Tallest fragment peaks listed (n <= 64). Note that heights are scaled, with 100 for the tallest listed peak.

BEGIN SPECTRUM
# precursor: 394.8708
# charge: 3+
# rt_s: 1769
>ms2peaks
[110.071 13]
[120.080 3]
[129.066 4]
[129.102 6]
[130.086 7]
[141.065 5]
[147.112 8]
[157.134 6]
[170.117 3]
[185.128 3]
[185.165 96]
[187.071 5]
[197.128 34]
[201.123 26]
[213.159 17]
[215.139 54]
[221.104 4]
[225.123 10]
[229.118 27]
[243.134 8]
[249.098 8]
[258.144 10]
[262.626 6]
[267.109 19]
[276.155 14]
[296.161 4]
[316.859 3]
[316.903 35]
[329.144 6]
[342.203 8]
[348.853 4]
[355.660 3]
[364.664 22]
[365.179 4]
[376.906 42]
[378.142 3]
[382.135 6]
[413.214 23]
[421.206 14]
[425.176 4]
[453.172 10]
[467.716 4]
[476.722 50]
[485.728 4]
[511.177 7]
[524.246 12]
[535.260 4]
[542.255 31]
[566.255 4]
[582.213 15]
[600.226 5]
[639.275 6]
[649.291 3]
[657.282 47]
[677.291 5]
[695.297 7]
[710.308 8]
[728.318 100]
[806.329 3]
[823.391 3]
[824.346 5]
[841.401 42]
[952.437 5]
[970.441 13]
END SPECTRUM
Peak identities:
- y1, 147.11
- y2, 276.16
- y3, 413.21
- y4, 542.26
- y5, 657.28
- y5(2+), 329.14
- y6, 728.32
- y6(2+), 364.66
- y7, 841.40
- y7(2+), 421.21
- y8, 970.44
- y8(2+), 485.73
- y9(2+), 535.26
- b2, 213.16
- b3, 342.20
- y1-H2O, 129.10
- y1-NH3, 130.09
- y2-H2O, 258.14
- y4-H2O, 524.25
- y4-H2O(2+), 262.63
- y5-H2O, 639.28
- y6-H2O, 710.31
- y6-H2O(2+), 355.66
- y7-H2O, 823.39
- y8-H2O, 952.44
- y8-H2O(2+), 476.72
- a2, 185.17
- internal LA-CO, 157.13
- internal LA, 185.13
- internal AD, 187.07
- internal VE-CO, 201.12
- internal EL-CO, 215.14
- internal EL-H2O, 225.12
- internal VE, 229.12
- internal EL, 243.13
- internal EH-H2O, 249.10
- internal EH, 267.11
- internal DEH, 382.14
- internal ADEH, 453.17
- internal DEHE, 511.18
- Imm-H, 110.07
Peptide: LVELADEHEK (very strong, 99%)
Mods: none; Molecular formula: C51H83N13O19; Calculated mass: 1181.5928 Da; Explained intensity: 79%; Protein match: Vacuolar sorting protein Vps3844 C-terminal domain-containing protein (FGENESH: predicted gene_2.9, A0A0K3C5L4); Protein positions: 222-231

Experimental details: The study covers Yarrowia lipolytica and Rhodotorula toruloides. Proteolysis: trypsin. MS/MS fragmentation: HCD.